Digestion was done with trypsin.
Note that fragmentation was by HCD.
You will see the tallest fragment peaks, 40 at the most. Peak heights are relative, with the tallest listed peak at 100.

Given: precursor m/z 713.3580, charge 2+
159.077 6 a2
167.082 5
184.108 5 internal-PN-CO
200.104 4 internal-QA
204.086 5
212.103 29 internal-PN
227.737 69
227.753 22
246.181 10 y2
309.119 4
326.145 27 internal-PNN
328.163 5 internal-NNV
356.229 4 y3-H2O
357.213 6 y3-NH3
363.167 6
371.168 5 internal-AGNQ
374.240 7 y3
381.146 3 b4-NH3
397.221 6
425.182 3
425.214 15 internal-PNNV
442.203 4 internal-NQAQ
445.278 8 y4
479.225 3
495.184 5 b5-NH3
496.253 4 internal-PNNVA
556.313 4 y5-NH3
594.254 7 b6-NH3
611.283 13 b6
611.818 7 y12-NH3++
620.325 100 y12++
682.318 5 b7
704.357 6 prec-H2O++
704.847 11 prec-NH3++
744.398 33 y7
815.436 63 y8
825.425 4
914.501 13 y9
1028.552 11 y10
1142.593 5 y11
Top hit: GEPNNVAGNQAQVK, probability 0.99
Modified residues: none
Molecular formula: C58H96N20O22
Calculated mass: 1424.7008 Da
Explained intensity: 77%
Bond coverage: 9 of 13
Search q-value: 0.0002
Stretches of unproven order: G1-E2, G8-Q10, V13-K14